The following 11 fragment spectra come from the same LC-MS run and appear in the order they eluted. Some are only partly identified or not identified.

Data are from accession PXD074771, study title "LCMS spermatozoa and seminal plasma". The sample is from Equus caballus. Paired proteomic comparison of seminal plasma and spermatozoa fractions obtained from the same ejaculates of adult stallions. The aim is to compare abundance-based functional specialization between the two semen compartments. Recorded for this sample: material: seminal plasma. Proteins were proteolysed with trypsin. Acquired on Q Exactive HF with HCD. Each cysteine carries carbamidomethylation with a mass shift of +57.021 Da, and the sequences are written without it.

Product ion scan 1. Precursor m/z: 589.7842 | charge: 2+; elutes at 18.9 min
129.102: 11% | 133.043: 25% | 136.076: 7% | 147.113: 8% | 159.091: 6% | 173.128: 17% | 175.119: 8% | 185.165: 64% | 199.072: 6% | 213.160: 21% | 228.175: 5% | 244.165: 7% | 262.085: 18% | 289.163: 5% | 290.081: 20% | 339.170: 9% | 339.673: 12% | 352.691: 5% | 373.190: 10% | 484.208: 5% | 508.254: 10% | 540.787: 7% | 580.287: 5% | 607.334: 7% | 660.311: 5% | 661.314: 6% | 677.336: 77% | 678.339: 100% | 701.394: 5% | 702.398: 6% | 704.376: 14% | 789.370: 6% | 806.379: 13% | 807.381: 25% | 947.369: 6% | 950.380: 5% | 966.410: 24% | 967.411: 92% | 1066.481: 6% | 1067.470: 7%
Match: LVCEPYQNR (very strong)
Modified residues: only the fixed ones; Error: -1.0 ppm; Share of listed intensity explained: 39%; Precursor neutral mass: 1177.554 Da
Peaks accounted for: imm(C(cam)) 133.04, imm(Y) 136.08, y1 175.12, a2 185.17, b2 213.16, y2 289.16, y5²⁺ 339.17, b3 373.19, y4 580.29, y5-NH3 660.31, y5 677.34, y6 806.38, y7 966.41

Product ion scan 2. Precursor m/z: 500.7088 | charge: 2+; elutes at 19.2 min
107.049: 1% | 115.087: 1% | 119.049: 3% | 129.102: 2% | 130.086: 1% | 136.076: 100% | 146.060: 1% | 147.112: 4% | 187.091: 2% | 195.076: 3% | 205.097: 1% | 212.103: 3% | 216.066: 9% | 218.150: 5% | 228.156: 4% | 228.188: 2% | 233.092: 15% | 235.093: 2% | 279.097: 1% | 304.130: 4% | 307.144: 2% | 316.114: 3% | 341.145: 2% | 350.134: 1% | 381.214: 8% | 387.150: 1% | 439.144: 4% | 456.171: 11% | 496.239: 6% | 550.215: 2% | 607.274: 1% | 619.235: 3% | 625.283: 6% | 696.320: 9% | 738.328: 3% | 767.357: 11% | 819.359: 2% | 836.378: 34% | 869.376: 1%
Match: MMCSALCK (strong)
Modified residues: only the fixed ones; Error: +2.0 ppm; Share of listed intensity explained: 5%; Precursor neutral mass: 999.403 Da
Peaks accounted for: y1-H2O 129.10, y1-NH3 130.09, y1 147.11, a2 235.09, y2 307.14, y6 738.33, y7 869.38

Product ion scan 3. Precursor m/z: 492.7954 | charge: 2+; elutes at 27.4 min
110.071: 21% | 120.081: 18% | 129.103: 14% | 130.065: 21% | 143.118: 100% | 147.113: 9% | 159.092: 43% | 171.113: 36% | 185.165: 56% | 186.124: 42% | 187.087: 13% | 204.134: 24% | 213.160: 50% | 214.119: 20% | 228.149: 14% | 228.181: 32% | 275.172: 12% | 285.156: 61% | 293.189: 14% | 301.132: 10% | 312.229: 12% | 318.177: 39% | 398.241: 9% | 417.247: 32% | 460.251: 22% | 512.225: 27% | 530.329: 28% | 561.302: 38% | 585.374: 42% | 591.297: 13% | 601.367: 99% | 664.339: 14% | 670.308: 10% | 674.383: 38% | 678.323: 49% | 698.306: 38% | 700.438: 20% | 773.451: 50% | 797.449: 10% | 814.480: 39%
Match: GINVALVNGK (very strong)
Modified residues: none; Error: -0.1 ppm; Share of listed intensity explained: 56%; Precursor neutral mass: 983.576 Da
Peaks accounted for: y1-H2O 129.10, a2 143.12, y1 147.11, b2 171.11, internal-LV-CO 185.17, y2-H2O 186.12, y2 204.13, internal-LV 213.16, internal-NV 214.12, b3 285.16, y3 318.18, internal-INVA 398.24, y4 417.25, y5 530.33, y6 601.37, y7 700.44, y8-NH3 797.45, y8 814.48
Probably mixed in: HYGPGWVSMANAGK [z=3] - y3 275.17, b2 301.13, y5 460.25, b5 512.23, y7 678.32, b6 698.31

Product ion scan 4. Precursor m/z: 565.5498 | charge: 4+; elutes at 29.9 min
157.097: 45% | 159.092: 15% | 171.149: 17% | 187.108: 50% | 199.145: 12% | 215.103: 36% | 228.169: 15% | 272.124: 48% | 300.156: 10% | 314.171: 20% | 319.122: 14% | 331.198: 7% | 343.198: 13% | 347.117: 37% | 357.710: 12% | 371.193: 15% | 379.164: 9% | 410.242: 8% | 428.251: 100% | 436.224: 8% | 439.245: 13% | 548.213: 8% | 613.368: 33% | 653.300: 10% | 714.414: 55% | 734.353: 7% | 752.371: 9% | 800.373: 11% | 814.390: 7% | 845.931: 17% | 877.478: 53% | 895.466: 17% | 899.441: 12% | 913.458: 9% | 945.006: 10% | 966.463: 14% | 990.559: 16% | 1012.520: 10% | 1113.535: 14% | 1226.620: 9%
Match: GVDVVVGGHSNTFLYTGKPPSK (very strong)
Modified residues: none; Error: +0.2 ppm; Share of listed intensity explained: 72%; Precursor neutral mass: 2258.170 Da
Peaks accounted for: b2 157.10, internal-VV-CO 171.15, internal-VD-CO 187.11, internal-VV 199.15, internal-VD 215.10, b3 272.12, y3-NH3 314.17, y3 331.20, a4 343.20, y7²⁺ 357.71, b4 371.19, y4-H2O 410.24, y4 428.25, y8²⁺ 439.25, y6 613.37, y7 714.41, y16²⁺ 845.93, y8 877.48, y17²⁺ 895.47, y18²⁺ 945.01, y9 990.56

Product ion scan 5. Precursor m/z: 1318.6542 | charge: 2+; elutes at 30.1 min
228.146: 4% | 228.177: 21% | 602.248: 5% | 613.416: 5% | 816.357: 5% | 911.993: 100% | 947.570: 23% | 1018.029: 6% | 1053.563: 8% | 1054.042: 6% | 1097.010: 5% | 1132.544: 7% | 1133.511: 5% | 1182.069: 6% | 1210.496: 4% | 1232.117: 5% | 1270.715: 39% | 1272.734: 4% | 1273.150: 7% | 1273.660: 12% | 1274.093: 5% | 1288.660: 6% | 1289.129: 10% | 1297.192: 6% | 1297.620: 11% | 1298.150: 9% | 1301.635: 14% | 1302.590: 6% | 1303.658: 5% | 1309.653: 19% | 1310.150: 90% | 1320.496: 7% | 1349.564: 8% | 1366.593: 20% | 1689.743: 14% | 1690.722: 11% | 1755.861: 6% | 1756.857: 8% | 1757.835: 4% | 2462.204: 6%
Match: SQNSNAPDCVHRPPEGYLAVAVVR (strong)
Modified residues: only the fixed ones; Error: +0.5 ppm; Share of listed intensity explained: 66%; Precursor neutral mass: 2635.294 Da
Peaks accounted for: b6 602.25, y16²⁺ 911.99, y9 947.57, y18²⁺ 1018.03, y19²⁺ 1053.56, b20²⁺ 1097.01, b21²⁺ 1132.54, b22²⁺ 1182.07, b11 1210.50, y12 1270.72, precursor-H2O²⁺ 1309.65, precursor-NH3²⁺ 1310.15, b12-NH3 1349.56, b12 1366.59, b15 1689.74, b23 2462.20

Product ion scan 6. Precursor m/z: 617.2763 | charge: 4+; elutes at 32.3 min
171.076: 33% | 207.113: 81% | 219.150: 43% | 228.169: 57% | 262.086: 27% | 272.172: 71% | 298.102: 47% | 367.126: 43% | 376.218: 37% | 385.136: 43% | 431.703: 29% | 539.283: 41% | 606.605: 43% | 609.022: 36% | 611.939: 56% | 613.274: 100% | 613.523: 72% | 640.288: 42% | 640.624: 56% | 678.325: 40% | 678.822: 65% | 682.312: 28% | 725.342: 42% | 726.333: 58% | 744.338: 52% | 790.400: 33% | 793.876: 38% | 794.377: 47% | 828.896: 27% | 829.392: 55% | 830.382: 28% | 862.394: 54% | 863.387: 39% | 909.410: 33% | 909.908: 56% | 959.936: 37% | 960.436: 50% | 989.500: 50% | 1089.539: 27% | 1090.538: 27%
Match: QGESFTCAVMHEAVENHYTQK (strong)
Modified residues: only the fixed ones; Error: +0.9 ppm; Share of listed intensity explained: 19%; Precursor neutral mass: 2465.076 Da
Peaks accounted for: b3-NH3 298.10, y3 376.22, b4-NH3 385.14, y4 539.28, y11²⁺ 678.33, y11²⁺ M+1 678.82, y14²⁺ 828.90, y9 1089.54, y9 M+1 1090.54

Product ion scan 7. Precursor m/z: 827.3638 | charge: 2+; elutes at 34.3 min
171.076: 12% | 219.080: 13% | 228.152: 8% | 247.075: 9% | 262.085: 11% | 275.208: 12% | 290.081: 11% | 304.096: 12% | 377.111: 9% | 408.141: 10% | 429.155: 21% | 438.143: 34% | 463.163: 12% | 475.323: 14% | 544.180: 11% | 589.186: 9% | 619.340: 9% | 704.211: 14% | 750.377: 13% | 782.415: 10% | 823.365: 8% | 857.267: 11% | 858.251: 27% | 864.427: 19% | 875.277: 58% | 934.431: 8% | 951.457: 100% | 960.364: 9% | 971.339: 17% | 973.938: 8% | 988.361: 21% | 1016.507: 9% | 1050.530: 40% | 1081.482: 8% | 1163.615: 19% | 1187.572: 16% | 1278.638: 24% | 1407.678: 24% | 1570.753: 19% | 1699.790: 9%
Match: DMGYGNSFYSSQGIK (strong)
Modified residues: none; Error: -0.6 ppm; Share of listed intensity explained: 14%; Precursor neutral mass: 1652.713 Da
Peaks accounted for: a2 219.08, b2 247.08, b3 304.10, y6 619.34, y7 782.42, y9 1016.51, y11 1187.57, y13 1407.68
Probably mixed in: CPGNCDNGLCTNSCEYEDLVSNCDSLKK [z=4] - y2 275.21, b4 429.16, y4 475.32, b5 589.19, b6 704.21, y7 864.43, b8 875.28, y8 951.46, b9 988.36, y9 1050.53, y10 1163.62, y11 1278.64, y13 1570.75, y14 1699.79

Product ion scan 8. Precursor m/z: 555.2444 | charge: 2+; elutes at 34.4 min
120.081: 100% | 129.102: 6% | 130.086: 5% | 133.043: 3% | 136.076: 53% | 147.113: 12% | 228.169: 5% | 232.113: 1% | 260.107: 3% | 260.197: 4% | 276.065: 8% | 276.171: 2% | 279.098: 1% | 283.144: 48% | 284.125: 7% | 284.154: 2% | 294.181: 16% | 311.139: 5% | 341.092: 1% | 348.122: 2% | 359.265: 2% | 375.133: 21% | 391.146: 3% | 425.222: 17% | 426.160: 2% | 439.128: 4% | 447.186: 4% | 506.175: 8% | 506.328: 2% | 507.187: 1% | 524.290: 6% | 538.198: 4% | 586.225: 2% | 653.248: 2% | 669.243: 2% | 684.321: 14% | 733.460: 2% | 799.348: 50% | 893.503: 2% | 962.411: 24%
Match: FYDCVMFK (very strong)
Modified residues: only the fixed ones; Error: +1.9 ppm; Share of listed intensity explained: 91%; Precursor neutral mass: 1108.474 Da
Peaks accounted for: imm(F) 120.08, y1-H2O 129.10, y1-NH3 130.09, imm(C(cam)) 133.04, imm(Y) 136.08, y1 147.11, internal-CV-CO 232.11, internal-CV 260.11, internal-DC 276.07, y2-H2O 276.17, internal-YD 279.10, a2 283.14, y2 294.18, b2 311.14, internal-DCV 375.13, internal-CVM 391.15, y3 425.22, internal-YDC 439.13, internal-DCVM 506.18, y4 524.29, internal-YDCV 538.20, y5 684.32, y6 799.35, y7 962.41

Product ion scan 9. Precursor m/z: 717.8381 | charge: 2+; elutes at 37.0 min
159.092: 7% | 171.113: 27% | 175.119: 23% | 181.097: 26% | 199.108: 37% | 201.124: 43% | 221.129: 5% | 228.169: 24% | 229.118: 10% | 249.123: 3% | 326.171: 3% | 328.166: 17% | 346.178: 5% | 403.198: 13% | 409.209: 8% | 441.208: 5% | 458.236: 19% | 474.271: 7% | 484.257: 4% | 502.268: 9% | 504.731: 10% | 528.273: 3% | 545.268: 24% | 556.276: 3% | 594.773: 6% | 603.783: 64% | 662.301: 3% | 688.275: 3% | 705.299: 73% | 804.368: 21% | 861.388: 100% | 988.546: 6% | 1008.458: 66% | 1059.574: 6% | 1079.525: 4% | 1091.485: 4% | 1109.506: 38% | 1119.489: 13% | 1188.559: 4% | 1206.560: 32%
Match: DLPTFGVCSPADR (very strong)
Modified residues: only the fixed ones; Error: +0.5 ppm; Share of listed intensity explained: 90%; Precursor neutral mass: 1433.662 Da
Peaks accounted for: internal-PT-CO 171.11, y1 175.12, internal-PT-H2O 181.10, internal-PT 199.11, a2 201.12, internal-TF-CO 221.13, b2 229.12, internal-TF 249.12, b3 326.17, internal-PTF-H2O 328.17, internal-PTF 346.18, internal-PTFG 403.20, b4-H2O 409.21, y4-NH3 441.21, y4 458.24, internal-PTFGV 502.27, y9²⁺ 504.73, y5 545.27, b5-H2O 556.28, y11-H2O²⁺ 594.77, y11²⁺ 603.78, internal-PTFGVC 662.30, y6-NH3 688.28, y6 705.30, y7 804.37, y8 861.39, y9 1008.46, y10-H2O 1091.49, y10 1109.51, y11 1206.56

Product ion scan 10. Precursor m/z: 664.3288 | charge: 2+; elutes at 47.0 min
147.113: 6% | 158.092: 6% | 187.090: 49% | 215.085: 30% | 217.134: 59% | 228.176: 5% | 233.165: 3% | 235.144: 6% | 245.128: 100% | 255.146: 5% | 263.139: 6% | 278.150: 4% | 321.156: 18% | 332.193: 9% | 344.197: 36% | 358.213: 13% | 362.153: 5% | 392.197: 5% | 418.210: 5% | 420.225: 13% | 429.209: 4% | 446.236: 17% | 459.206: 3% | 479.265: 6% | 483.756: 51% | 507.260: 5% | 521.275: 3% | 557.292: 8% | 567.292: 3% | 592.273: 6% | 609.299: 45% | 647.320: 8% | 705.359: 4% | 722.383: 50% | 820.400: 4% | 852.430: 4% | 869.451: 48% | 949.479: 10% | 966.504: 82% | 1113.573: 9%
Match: EHLIQETSENK (weak)
Precursor neutral mass: 1326.643 Da
Peaks accounted for: y1 147.11

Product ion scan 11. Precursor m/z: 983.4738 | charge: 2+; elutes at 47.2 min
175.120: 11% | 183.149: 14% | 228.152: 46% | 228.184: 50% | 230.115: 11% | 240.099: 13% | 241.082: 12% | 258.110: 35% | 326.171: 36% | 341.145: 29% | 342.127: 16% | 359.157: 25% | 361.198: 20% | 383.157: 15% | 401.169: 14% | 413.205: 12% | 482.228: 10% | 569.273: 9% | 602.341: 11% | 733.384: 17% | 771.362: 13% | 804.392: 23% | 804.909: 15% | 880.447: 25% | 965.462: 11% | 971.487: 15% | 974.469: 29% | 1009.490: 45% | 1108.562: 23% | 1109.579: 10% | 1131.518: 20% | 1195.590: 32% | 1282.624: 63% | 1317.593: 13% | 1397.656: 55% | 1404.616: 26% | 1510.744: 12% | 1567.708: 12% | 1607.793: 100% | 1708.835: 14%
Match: QETPLDSSVEFMQIWR (very strong)
Modified residues: none; Error: +1.4 ppm; Share of listed intensity explained: 71%; Precursor neutral mass: 1964.933 Da
Peaks accounted for: y1 175.12, a2 230.12, b2-H2O 240.10, b2-NH3 241.08, b2 258.11, internal-PLD 326.17, b3-H2O 341.15, b3-NH3 342.13, b3 359.16, y2 361.20, internal-PLDS 413.21, y4 602.34, y5 733.38, b7 771.36, y13²⁺ 804.39, y6 880.45, precursor-H2O²⁺ 974.47, y7 1009.49, y8 1108.56, y9 1195.59, y10 1282.62, y11 1397.66, y12 1510.74, y13 1607.79, y14 1708.84